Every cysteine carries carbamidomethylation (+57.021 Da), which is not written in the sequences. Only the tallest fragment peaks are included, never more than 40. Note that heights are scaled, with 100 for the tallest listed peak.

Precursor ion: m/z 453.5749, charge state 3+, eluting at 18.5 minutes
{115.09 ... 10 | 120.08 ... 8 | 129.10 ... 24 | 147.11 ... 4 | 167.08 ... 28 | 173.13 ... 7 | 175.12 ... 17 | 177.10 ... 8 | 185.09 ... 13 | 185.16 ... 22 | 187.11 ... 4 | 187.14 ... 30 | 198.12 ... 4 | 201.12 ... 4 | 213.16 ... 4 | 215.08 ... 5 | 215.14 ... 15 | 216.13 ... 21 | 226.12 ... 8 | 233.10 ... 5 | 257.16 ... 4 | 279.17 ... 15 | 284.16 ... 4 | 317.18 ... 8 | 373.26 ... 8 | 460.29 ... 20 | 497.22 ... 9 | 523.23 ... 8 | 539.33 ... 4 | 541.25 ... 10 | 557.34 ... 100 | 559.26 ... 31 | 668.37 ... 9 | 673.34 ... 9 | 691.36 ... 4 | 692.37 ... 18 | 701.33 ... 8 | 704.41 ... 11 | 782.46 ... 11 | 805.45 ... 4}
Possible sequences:
* EMSKTPQPSVVR, probability 90%
Calculated monoisotopic mass: 1357.7024 Da
Mass error: +0.4 ppm
Bonds covered: 5 of 11
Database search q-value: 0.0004
Taxon: Canis lupus
Order not shown by the fragments: E1-T5, P6-Q7
Fragment ions:
167.08 PS-H2O internal
175.12 y1
185.09 PS internal
187.11 SV internal
198.12 PQ-CO internal
216.13 SK internal
226.12 PQ internal
233.10 a2
257.16 y2-NH3
279.17 y5^2
284.16 PSV internal
317.18 SKT internal
373.26 y3
460.29 y4
539.33 y5-H2O
557.34 y5
559.26 b5-H2O
668.37 y6-NH3
782.46 y7

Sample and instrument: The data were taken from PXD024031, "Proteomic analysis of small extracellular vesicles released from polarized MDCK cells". Organism(s): Canis lupus familiaris. Recorded for this sample: strain: MDCK; material: small extracellular vesicles (100,000 g pellet) from conditioned medium; medium: culture medium without fetal bovine serum. Digestion of the proteins employed trypsin. Recorded on Q Exactive.